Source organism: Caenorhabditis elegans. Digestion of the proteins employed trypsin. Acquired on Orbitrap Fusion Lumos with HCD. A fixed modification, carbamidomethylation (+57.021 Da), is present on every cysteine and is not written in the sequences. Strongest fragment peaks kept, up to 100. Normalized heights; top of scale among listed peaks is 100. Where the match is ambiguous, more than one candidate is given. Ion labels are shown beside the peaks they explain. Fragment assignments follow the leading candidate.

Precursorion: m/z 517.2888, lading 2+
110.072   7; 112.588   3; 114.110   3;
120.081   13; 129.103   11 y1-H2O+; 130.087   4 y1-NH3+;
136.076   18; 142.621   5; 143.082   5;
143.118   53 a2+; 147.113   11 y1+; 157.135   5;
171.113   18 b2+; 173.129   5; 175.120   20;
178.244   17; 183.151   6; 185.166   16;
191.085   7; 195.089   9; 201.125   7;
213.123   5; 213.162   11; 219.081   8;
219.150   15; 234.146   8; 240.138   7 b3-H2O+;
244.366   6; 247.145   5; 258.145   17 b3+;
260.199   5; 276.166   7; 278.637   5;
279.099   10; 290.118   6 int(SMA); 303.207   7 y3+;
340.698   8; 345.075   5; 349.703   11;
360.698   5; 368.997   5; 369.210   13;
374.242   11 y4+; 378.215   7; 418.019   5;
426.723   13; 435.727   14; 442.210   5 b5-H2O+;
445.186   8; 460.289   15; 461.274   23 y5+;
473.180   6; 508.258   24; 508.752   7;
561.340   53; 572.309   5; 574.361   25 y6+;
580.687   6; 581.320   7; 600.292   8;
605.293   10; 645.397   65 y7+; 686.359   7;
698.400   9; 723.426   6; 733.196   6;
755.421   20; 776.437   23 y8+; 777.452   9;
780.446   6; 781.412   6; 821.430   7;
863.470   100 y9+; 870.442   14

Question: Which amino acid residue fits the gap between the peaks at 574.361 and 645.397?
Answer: A difference of 71.036 is observed; it matches alanine (A), residue mass 71.037.

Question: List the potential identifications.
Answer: GISMALSAGVK
Reliability: 99%

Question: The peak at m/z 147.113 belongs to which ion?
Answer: The peak at m/z 147.113 is assigned to y1+, which represents the last residue (K), charge 1+.

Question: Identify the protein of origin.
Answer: Putative aminopeptidase W07G4.4 (lap-2, Q27245), residues 104 to 114.

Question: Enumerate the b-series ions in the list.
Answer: b2 and b3.

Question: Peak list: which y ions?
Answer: y1, y3, y4, y5, y6, y7, y8 and y9.